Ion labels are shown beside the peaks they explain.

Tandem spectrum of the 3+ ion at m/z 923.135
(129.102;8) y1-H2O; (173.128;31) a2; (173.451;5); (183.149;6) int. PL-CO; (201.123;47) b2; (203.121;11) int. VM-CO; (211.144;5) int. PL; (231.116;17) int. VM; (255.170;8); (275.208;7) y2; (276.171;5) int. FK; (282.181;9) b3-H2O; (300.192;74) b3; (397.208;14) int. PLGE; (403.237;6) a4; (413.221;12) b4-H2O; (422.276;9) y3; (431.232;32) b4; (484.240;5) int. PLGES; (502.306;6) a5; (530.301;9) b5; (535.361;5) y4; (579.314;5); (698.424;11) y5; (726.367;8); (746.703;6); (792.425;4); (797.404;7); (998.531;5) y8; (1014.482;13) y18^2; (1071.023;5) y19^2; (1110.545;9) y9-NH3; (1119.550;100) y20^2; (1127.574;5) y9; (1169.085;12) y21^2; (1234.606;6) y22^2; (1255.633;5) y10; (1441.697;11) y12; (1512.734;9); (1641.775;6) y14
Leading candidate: SLVMVPLGESLEAGEQENADYLFKK
Confidence in the match: secure
Other possibilities: none
Calculated mass: 2766.3786 Da | Protein match: Pyruvate-ferredoxin/flavodoxin oxidoreductase (por, A0AA86AQI5) | Protein positions: 767-791 | Protein's organism: Sulfurospirillum multivorans | Observed mass: 2766.383 Da | Order not fixed by the main ion series: S1-L2, G8-L11, E12-A13, G14-E15, N18-D20

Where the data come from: Organisms in this study: Sulfurospirillum multivorans and Sulfurospirillum cavolei NBRC 109482. The sample: material: cells; extract: crude extract, short SDS gel cleanup. The proteins underwent trypsin digestion. Instrument and fragmentation method: Orbitrap Fusion, HCD.